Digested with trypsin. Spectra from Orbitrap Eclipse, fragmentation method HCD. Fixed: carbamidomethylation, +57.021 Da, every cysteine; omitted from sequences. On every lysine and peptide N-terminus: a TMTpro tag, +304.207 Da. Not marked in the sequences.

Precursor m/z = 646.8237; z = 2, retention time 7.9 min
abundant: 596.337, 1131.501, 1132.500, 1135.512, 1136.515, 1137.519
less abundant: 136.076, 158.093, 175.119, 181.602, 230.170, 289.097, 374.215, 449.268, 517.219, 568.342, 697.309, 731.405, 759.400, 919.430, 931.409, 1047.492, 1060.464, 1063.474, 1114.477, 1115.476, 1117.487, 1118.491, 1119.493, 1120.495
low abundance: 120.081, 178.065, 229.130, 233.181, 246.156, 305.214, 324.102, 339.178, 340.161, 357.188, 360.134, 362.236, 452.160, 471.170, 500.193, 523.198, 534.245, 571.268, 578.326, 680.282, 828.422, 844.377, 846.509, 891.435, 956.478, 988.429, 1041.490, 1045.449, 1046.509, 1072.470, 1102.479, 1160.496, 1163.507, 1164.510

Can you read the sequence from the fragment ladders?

Charge 2+ and m/z 646.8237 put the neutral mass of the precursor at 1291.633 Da.

We read the y series from the C-terminus, starting from water plus a proton (19.018):
y1 175.119: +156.101 = R
y2 246.156: +71.037 = A
y3 374.215: +128.059 = Q
y4 534.245: +160.030 = C(+57.02)
y5 697.309: +163.064 = Y
y6 844.377: +147.068 = F
y7 931.409: +87.032 = S
From the end of the y ladder to the whole peptide (MH+): 361.23 = G with the terminal +304.21

Take a proton (1.007) as the start and read the b series from the N-terminus:
b1 362.236: +361.229 = G with the terminal +304.21
b2 449.268: +87.032 = S
b3 596.337: +147.069 = F
b4 759.400: +163.063 = Y
b5 919.430: +160.030 = C(+57.02)
b6 1047.492: +128.062 = Q
End of the b ladder to MH+ - H2O: 227.14 = tentatively A + R, or L/I + N, or Q + V, order unknown

The sequence assigned to this spectrum is GSFYCQAR, and its computed mass is 1291.630 Da.

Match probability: 0.99
Marked peaks: {"b(3)": 596.337, "b(4)": 759.400, "y(1)": 175.119, "Imm-Y": 136.076, "b(5)": 919.430, "a(4)": 731.405, "b(2)": 449.268, "y(4)-NH3": 517.219, "y(1)-NH3": 158.093, "y(5)": 697.309, "a(3)": 568.342, "b(6)": 1047.492, "y(7)": 931.409, "y(3)": 374.215, "a(5)": 891.435, "y(2)": 246.156, "y(6)": 844.377, "y(4)": 534.245, "tag ion": 305.214, "y(2)-NH3": 229.130, "internal-YCQ": 452.160, "b(1)": 362.236, "y(3)-NH3": 357.188, "b(3)-H2O": 578.326, "internal-CQA": 360.134, "y(5)-NH3": 680.282, "Imm-F": 120.081, "internal-YCQA": 523.198, "internal-FYC": 471.170}